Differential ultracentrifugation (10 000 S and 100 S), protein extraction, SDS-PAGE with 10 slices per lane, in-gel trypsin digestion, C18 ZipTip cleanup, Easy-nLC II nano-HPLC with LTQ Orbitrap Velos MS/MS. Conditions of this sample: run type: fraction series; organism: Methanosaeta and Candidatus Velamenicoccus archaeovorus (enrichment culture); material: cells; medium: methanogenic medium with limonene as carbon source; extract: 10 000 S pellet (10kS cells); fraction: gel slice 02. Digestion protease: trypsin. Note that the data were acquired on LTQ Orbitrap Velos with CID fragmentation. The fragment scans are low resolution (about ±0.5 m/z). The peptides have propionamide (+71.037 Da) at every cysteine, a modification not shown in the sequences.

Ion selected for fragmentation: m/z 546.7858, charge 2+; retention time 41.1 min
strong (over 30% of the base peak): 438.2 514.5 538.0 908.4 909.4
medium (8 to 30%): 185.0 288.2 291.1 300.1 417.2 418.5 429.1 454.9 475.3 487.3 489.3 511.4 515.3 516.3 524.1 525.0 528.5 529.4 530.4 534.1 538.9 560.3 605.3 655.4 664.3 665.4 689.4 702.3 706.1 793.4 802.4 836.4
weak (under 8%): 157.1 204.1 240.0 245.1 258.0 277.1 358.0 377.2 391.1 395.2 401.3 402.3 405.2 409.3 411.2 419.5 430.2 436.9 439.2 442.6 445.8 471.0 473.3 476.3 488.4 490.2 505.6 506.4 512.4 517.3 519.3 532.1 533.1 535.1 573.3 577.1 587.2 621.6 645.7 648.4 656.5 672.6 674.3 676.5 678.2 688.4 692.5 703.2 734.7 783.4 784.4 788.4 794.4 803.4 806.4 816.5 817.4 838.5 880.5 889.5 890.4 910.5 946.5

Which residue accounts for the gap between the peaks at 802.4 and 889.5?
The difference is 87.1, which corresponds to serine (S), residue mass 87.0.

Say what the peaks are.
204.1 = y2, 291.1 = y3, 438.2 = y4, 664.3 = y6, 793.4 = y7, 908.4 = y8, 454.9 = y8++, 511.4 = y9++, 185.0 = b2, 300.1 = b3, 429.1 = b4, 655.4 = b6, 802.4 = b7, 889.5 = b8, 946.5 = b9, 411.2 = b4-H2O, 157.1 = a2, 538.0 = precursor-H2O++, 430.2 = b4 isotope, 439.2 = y4 isotope, 656.5 = b6 isotope, 665.4 = y6 isotope, 794.4 = y7 isotope, 803.4 = b7 isotope, 909.4 = y8 isotope

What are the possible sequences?
  AIDELLM(+15.99)SGK, 0.99

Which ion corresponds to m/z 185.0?
Ion b2 is the peak at m/z 185.0: the first 2 residues (AI), charge 1+.

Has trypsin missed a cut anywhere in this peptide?
None were missed.